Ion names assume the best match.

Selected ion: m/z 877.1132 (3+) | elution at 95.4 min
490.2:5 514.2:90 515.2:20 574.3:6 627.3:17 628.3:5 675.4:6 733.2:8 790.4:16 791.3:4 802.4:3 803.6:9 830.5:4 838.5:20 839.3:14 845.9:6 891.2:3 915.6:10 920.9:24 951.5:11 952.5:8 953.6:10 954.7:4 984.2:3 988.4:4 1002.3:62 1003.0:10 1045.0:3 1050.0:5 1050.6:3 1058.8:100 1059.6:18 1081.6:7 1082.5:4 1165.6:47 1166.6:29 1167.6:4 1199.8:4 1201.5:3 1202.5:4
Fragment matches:
514.2 y5
627.3 y6 +I
790.4 y7 +Y
953.6 y8 +Y
1081.6 y10 +GA
490.2 b2 +[TMT6plex]-M[Oxidation]I
802.4 b5 +PSQ
915.6 b6 +I
1165.6 b8 +SY
803.6 b13²⁺
920.9 b15²⁺ +AY
1002.3 b16²⁺ +Y
1058.8 b17²⁺ +I
1199.8 b20²⁺ +PGQ
675.4 y13-H2O²⁺
515.2 y5+i
628.3 y6+i
791.3 y7+i
954.7 y8+i
1082.5 y10+i
1166.6 b8+i
Rank 1: [TMT6plex]-M[Oxidation]IPSQISYPASQGAYYIPGQGR
Confidence: probable
Mass error: -1.2 ppm
Protein's organism: Homo sapiens
Precursor neutral mass: 2628.318 Da
Order taken from the database: M1-I2, P3-Q5, S7-Y8, P9-Q12, P18-Q20, G21-R22

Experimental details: Species sampled: Homo sapiens. The sample: fraction: 17. The enzyme used for digestion was trypsin. Peptides were fragmented with CID and the spectra were recorded on Orbitrap Fusion Lumos. The fragment scans are low resolution (about ±0.5 m/z).